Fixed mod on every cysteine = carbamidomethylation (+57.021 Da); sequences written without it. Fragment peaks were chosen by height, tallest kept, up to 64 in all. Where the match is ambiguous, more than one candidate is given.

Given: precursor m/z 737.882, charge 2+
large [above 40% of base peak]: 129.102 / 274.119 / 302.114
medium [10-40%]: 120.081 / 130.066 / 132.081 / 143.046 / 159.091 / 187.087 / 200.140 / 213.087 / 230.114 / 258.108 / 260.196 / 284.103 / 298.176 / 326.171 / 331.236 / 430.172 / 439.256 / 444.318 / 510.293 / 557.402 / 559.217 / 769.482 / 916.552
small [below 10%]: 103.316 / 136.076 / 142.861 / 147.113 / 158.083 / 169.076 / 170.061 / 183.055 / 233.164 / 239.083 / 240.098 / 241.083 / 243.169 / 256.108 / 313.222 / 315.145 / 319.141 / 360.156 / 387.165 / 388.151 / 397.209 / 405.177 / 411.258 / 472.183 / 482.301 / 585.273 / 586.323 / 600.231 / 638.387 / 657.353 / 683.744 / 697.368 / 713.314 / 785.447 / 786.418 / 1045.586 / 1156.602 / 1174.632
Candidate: DWQEFPDILAKL
Chance of being right: 0.98
Lower-ranked matches: none
Matched intensity: 71%
Backbone bonds with an ion: 8 of 11
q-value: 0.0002
Taxon: Verticillium dahliae
Interpreted peaks: y2 at 260.196, y3 at 331.236, y4 at 444.318, y5 at 557.402, y7 at 769.482, y8 at 916.552, y9 at 1045.586, b2 at 302.114, b3 at 430.172, b4 at 559.217, y2-17 at 243.169, y3-18 at 313.222, b2-18 at 284.103, a2 at 274.119, int. AK at 200.140, int. PD at 213.087, int. QE-28 at 230.114, int. QE-18 at 240.098, int. QE at 258.108, int. WQ at 315.145, int. PDI at 326.171, int. FPD at 360.156, int. QEF-18 at 387.165, int. QEF at 405.177, int. PDIL at 439.256, int. PDILA at 510.293, int. PDILAK at 638.387, imm F at 120.081, imm W at 159.091

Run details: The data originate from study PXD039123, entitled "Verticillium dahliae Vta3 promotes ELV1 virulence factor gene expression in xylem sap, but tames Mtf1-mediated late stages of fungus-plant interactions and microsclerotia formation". The sample was obtained from Verticillium dahliae JR2. Mycelium grown 5 days in potato dextrose medium; protein extraction, GFP-Trap agarose pull-down, chloroform-methanol extraction, trypsin digest with RapiGest, StageTip cleanup; nanoLC-MS/MS on Q Exactive HF (HCD), MaxQuant/Perseus label-free analysis. Sample details: strain: JR2; material: mycelium; medium: potato dextrose medium; time: 5 days growth; extract: GFP-Trap pull-down eluate. The protease used was trypsin. MS instrument: Q Exactive HF. Fragment peaks have been charge-reduced to 1+ wherever their charge could be determined.